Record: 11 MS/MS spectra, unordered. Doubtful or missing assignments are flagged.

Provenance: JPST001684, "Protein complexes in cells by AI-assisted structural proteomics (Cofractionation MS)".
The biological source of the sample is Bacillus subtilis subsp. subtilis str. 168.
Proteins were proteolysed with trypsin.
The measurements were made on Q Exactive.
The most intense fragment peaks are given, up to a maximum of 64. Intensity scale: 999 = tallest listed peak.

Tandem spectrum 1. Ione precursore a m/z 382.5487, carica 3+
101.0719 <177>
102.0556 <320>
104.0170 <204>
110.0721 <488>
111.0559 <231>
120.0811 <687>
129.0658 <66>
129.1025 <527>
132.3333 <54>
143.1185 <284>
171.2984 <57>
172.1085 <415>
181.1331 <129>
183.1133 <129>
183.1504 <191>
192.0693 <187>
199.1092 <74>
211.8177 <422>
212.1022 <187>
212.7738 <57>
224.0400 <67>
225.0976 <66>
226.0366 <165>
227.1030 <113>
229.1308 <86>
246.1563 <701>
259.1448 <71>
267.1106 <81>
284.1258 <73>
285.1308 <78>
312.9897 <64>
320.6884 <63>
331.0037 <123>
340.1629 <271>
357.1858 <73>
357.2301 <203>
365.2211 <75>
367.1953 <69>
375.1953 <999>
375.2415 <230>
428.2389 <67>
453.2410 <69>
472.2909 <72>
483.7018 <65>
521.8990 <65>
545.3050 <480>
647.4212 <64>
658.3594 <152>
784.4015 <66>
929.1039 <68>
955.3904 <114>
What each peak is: 246.1563 y2 +GR[+14.0157], 375.1953 y3 +E, 545.3050 y5 +GI, 375.2415 b3 +KFV, 472.2909 b4 +P, 658.3594 b6 +EG, 172.1085 y1-NH3, 229.1308 y2-NH3, 357.1858 y3-H2O, 259.1448 b2-NH3, 357.2301 b3-H2O, 199.1092 PE-CO internal, 227.1030 PE internal, 284.1258 PEG internal, 102.0556 imm. E, 120.0811 imm. F
Top candidate: KFVPEGIEGR[+14.0157] (confidence 0.90)
Theoretical neutral mass: 1144.6241 Da; Backbone bonds with an ion: 6 of 9; Taxon: Bacillus subtilis

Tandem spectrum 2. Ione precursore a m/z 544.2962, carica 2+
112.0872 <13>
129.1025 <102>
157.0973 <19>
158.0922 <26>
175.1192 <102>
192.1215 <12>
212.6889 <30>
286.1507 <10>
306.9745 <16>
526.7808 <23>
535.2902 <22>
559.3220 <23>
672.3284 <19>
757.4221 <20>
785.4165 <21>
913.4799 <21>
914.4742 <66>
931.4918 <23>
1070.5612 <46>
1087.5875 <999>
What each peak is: 175.1192 y1 +R, 559.3220 y4 +E[+14.0157]IQ, 931.4918 y7 +SRE, 157.0973 b2 +GV, 672.3284 b6, 785.4165 b7 +I, 913.4799 b8 +Q, 158.0922 y1-NH3, 286.1507 y2-NH3, 914.4742 y7-NH3, 129.1025 a2, 757.4221 a7, 535.2902 parent-H2O^2, 1087.5875 parent, 112.0872 imm. R-NH3
Top candidate: GVSREE[+14.0157]IQR (confidence 0.80)

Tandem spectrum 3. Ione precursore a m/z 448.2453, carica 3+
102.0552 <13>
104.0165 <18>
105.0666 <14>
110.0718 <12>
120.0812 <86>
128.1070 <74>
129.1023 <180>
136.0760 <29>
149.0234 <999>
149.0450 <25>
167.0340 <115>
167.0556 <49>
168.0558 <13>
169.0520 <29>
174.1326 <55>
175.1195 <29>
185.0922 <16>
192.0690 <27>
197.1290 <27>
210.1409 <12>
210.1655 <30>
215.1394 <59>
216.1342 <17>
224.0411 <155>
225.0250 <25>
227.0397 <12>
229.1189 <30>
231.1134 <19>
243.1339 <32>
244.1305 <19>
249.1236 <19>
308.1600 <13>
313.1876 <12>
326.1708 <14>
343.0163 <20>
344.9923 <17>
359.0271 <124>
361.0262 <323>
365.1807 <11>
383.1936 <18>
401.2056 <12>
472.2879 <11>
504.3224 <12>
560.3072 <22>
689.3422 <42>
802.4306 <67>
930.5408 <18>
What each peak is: 175.1195 y1 +R, 560.3072 y4 +LE[+14.0157]E, 689.3422 y5 +E, 802.4306 y6 +L, 930.5408 y7 +K, 229.1189 b2 +ID, 326.1708 b3 +P, 308.1600 b3-H2O, 102.0552 imm. E
Top candidate: IDPSKLELE[+14.0157]ER (confidence 0.20); else IDPSKLELEE[+14.0157]R (confidence 0.20)
The doubt is over which residue is modified.

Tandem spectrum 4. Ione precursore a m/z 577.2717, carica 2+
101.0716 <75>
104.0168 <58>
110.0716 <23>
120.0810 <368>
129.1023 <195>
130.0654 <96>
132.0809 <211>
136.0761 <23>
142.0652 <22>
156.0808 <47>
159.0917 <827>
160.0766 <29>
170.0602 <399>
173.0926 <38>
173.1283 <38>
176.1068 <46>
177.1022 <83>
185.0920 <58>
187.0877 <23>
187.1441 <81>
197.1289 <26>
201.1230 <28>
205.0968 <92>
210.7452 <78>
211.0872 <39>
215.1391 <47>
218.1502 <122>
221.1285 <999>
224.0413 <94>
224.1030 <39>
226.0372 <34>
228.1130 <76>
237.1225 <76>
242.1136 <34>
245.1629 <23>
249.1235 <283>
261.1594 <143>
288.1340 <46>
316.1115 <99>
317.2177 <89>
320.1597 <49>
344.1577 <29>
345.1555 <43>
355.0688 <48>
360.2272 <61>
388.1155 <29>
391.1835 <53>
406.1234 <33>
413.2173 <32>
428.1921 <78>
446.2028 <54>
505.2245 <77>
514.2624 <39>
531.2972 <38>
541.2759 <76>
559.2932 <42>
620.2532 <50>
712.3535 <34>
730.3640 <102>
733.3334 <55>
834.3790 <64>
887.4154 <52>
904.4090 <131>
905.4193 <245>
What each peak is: 391.1835 y3 +N[+0.9840]EK, 505.2245 y4 +N, 620.2532 y5 +D, 733.3334 y6 +L, 834.3790 y7 +T, 905.4193 y8 +A, 249.1235 b2 +TF, 320.1597 b3 +A, 129.1023 y1-H2O, 887.4154 y8-H2O, 221.1285 a2, 120.0810 imm. F
Top candidate: TFATLDNN[+0.9840]EK (confidence 0.75); else TFATLDN[+0.9840]NEK (confidence 0.20)
The doubt is over which residue is modified.
Taxon: Bacillus subtilis

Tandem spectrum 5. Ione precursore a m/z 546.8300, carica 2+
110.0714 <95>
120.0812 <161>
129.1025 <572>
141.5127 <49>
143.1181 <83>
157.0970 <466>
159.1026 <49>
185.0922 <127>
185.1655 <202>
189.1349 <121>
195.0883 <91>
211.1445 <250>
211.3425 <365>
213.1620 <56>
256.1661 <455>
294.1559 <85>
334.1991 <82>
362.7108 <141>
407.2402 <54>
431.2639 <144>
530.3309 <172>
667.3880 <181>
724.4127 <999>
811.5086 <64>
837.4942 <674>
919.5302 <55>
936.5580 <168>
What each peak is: 189.1349 y1 +R[+14.0157], 431.2639 y3 +LE, 530.3309 y4 +V, 667.3880 y5 +H, 334.1991 y5^2, 724.4127 y6 +G, 362.7108 y6^2, 837.4942 y7 +I, 936.5580 y8 +V, 157.0970 b2 +GV, 256.1661 b3 +V, 919.5302 y8-NH3, 129.1025 a2, 185.1655 VI-CO internal, 195.0883 GH internal, 213.1620 VI internal, 294.1559 GHV internal, 407.2402 VIGH internal, 110.0714 imm. H
Top candidate: GVVIGHVLER[+14.0157] (confidence 0.75); else GVVIGHVLE[+14.0157]R (confidence 0.10)
The doubt is over which residue is modified.
Taxon: Bacillus subtilis

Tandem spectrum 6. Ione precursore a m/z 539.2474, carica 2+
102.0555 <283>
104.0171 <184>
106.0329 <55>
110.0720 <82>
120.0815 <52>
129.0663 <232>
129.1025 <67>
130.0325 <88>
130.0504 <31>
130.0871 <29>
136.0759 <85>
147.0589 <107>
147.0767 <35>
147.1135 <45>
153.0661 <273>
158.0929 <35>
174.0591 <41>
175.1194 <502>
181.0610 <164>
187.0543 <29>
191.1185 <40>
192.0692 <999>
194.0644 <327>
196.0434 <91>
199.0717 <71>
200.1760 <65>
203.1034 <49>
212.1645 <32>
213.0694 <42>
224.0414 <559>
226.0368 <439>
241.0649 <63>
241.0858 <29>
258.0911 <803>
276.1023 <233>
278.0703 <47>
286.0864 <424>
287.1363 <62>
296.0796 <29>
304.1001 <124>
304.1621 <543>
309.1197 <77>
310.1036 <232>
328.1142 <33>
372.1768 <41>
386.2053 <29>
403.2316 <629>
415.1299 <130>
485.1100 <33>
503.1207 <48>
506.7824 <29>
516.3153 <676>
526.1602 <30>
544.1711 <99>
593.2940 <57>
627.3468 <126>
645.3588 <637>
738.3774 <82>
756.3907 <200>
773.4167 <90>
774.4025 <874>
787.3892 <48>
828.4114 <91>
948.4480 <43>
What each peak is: 175.1194 y1 +R, 304.1621 y2 +E, 403.2316 y3 +V, 516.3153 y4 +L, 645.3588 y5 +E, 774.4025 y6 +Q[+0.9840], 948.4480 y7 +C[+71.0371], 304.1001 b2 +EC[+71.0371], 158.0929 y1-NH3, 287.1363 y2-NH3, 386.2053 y3-NH3, 627.3468 y5-H2O, 756.3907 y6-H2O, 286.0864 b2-H2O, 415.1299 b3-H2O, 544.1711 b4-H2O, 102.0555 a1, 276.1023 a2, 372.1768 Q[+0.9840]EL internal
Top candidate: EC[+71.0371]Q[+0.9840]ELVER (confidence 0.90)
Taxon: Bacillus subtilis

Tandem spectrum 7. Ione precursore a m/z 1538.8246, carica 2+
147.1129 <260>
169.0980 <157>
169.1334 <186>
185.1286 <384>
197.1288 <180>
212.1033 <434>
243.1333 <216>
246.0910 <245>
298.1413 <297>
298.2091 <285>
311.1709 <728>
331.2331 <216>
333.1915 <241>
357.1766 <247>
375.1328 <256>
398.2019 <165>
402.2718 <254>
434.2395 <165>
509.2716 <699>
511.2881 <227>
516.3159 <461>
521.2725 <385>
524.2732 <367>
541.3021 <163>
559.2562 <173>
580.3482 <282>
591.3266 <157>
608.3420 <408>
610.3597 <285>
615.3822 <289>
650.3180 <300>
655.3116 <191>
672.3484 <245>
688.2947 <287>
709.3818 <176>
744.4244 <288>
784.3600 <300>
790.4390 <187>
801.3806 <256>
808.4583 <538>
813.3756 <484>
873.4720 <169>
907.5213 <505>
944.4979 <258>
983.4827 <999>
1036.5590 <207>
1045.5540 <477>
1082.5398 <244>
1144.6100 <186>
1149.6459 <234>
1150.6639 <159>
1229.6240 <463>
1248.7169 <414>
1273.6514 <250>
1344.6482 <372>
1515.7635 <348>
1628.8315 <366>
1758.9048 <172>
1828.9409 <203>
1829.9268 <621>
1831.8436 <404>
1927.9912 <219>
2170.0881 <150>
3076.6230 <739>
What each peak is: no assignments
Top candidate: not identified

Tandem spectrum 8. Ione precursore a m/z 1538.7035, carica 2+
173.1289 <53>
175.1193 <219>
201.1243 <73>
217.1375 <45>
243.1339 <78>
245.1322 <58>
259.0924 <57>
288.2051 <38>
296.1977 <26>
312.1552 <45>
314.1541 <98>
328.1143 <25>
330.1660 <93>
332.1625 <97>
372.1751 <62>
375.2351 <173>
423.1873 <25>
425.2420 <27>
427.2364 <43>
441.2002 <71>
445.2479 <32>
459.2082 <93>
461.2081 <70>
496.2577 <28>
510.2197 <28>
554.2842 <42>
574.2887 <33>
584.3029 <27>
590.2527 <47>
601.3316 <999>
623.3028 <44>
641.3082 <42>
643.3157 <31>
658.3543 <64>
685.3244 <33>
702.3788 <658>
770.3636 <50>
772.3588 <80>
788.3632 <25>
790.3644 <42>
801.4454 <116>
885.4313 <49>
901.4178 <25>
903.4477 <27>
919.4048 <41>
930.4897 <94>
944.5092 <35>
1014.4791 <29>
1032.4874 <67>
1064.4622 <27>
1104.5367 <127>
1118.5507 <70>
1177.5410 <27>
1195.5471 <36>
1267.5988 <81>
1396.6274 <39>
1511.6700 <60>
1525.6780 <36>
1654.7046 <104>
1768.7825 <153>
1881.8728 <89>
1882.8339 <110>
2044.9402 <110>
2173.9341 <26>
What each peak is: 175.1193 y1 +R, 288.2051 y2 +I, 375.2351 y3 +S, 601.3316 y5 +PE, 702.3788 y6 +T, 801.4454 y7 +V, 930.4897 y8 +E, 1104.5367 y9 +C[+71.0371], 1267.5988 y10 +Y, 1396.6274 y11 +E, 1511.6700 y12 +D, 1768.7825 y14 +NE[+14.0157], 1881.8728 y15 +L, 2044.9402 y16 +Y, 245.1322 b2 +IM, 332.1625 b3 +S, 445.2479 b4 +L, 574.2887 b5 +E, 790.3644 b7 +ES, 903.4477 b8 +L, 1032.4874 b9 +E, 1195.5471 b10 +Y, 584.3029 y5-NH3, 314.1541 b3-H2O, 427.2364 b4-H2O, 685.3244 b6-H2O, 772.3588 b7-H2O, 885.4313 b8-H2O, 1014.4791 b9-H2O, 1177.5410 b10-H2O, 217.1375 a2, 173.1289 SL-CO internal, 201.1243 SL internal, 243.1339 LE internal, 259.0924 EE internal, 312.1552 SLE-H2O internal, 330.1660 SLE internal, 372.1751 LEE internal, 459.2082 SLEE internal, 461.2081 MSLE internal
Top candidate: IMSLEESLEYLNE[+14.0157]DEYC[+71.0371]EVTPESIR (confidence 0.35); else IMSLEESLEYLNED[+14.0157]EYC[+71.0371]EVTPESIR (confidence 0.05)
The doubt is over which residue is modified.

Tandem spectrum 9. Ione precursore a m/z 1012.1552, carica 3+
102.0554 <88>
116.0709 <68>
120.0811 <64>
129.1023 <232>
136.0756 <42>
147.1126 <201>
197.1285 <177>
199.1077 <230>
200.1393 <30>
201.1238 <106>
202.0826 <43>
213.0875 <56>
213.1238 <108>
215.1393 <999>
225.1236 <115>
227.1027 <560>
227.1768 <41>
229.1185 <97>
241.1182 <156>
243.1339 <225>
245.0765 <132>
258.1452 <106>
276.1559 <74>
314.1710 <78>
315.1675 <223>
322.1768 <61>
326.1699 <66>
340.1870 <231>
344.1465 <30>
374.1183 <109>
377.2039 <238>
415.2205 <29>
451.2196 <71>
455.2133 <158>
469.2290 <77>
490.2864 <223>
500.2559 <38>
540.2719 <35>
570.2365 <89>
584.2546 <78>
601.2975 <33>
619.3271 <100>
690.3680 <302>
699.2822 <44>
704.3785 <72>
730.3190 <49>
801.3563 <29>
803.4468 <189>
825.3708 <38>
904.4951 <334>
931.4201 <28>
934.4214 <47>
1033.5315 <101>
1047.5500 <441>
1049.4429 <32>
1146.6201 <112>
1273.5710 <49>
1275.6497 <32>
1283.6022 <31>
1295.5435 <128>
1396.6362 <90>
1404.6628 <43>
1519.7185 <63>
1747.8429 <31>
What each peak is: no assignments
Top candidate: no peptide assigned

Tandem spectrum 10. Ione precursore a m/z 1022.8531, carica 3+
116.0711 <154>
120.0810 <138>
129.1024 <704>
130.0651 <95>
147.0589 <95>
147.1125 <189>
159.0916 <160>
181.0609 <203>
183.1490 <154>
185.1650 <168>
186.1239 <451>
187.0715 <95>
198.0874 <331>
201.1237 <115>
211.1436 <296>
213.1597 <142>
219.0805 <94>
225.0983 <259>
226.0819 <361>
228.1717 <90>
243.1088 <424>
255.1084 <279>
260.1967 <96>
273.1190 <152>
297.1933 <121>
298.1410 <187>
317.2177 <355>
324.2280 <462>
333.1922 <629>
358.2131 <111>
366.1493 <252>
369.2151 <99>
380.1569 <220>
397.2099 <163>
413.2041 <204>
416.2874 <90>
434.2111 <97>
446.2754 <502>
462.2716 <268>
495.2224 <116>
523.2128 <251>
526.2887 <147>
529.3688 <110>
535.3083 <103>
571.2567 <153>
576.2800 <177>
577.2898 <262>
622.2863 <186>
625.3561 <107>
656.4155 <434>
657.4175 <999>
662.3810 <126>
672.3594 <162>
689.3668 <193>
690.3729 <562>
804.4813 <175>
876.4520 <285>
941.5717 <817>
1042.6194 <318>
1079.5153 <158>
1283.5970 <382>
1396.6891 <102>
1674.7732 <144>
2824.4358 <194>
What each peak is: 260.1967 y2 +KI, 317.2177 y3 +G, 416.2874 y4 +V, 529.3688 y5 +L, 941.5717 y9, 1042.6194 y10 +T, 2824.4358 y26, 243.1088 b2 +QN, 225.0983 b2-H2O, 226.0819 b2-NH3, 380.1569 b4-NH3, 523.2128 b5-NH3, 622.2863 b6-NH3, 297.1933 PAK internal, 298.1410 PGE[+14.0157] internal, 397.2099 PGE[+14.0157]V internal, 413.2041 PSLD internal, 526.2887 PSLDL internal, 571.2567 PGE[+14.0157]VC[+71.0371] internal, 625.3561 PSLDLV internal, 159.0916 imm. W
Top candidate: QNPGE[+14.0157]VC[+71.0371]PAKWE[+14.0157]EGGETLTPSLDLVGKI (confidence 0.10); else QNPGE[+14.0157]VC[+71.0371]PAKWEE[+14.0157]GGETLTPSLDLVGKI (confidence 0.10); else QNPGE[+14.0157]VC[+71.0371]PAKWEEGGE[+14.0157]TLTPSLDLVGKI (confidence 0.10)
The doubt is over which residue is modified.

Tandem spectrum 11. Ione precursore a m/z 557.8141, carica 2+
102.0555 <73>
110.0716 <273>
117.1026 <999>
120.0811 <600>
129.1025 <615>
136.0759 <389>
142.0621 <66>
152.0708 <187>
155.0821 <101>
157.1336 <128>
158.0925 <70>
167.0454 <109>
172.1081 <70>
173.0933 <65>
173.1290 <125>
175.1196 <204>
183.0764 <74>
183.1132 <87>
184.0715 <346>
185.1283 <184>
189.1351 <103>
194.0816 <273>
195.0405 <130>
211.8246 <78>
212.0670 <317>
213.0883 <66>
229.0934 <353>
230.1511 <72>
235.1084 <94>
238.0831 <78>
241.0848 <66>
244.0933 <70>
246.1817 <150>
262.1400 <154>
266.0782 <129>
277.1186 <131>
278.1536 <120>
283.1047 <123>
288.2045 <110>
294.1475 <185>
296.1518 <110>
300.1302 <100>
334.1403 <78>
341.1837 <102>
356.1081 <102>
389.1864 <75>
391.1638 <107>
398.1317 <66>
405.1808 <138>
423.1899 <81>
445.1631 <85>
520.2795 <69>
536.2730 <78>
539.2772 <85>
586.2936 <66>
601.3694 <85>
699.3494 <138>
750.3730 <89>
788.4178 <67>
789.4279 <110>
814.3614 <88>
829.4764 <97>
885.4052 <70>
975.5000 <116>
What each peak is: 175.1196 y1 +R, 601.3694 y5, 829.4764 y7 +ID, 158.0925 y1-NH3, 341.1837 b6-NH3^2, 102.0555 a1
Top candidate: ERIDAIVE[+14.0157]R (confidence 0.25)